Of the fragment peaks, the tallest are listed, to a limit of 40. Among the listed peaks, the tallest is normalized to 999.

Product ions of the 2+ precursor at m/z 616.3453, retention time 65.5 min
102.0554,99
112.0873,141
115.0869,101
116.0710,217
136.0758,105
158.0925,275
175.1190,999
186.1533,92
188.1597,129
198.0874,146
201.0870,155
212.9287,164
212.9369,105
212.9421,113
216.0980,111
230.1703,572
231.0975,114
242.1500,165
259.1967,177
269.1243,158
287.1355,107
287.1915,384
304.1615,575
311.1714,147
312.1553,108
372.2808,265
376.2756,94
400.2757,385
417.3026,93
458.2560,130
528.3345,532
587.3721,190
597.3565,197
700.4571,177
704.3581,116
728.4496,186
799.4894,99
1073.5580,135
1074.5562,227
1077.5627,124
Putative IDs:
#1 [+229.1629]-GLQSIAEER 0.99
Error: -0.9 ppm
Matched intensity: 70%
From protein: Large ribosomal subunit protein eL15 (RpL15, O17445)
Position in protein: 97-105
Taxon: Drosophila melanogaster
Residues whose order the peaks leave open: S4-I5
Interpreted peaks:
y1 175.1190
y2 304.1615
intact tag 230.1703
b3 528.3345
b2 400.2757
b1 287.1915
y1-NH3 158.0925
a2 372.2808
b4-H2O 597.3565
b5 728.4496
a5 700.4571
a1 259.1967
LQ internal 242.1500
AE internal 201.0870
QS-H2O internal 198.0874
imm. R-NH3 112.0873
y6 704.3581
QS internal 216.0980
y2-NH3 287.1355
imm. E 102.0554
b6 799.4894

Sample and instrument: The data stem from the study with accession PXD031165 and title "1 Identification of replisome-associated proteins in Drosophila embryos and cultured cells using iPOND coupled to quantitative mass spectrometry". organism=Drosophila melanogaster. Sample conditions: material: whole embryos; time: 3-5 h after egg laying (post-MZT); extract: iPOND streptavidin pull-down of EdU-labelled nascent chromatin; multiplexed conditions: EdU pulse and thymidine chase replicates. Digestion protease: trypsin. How were the ions fragmented? By HCD.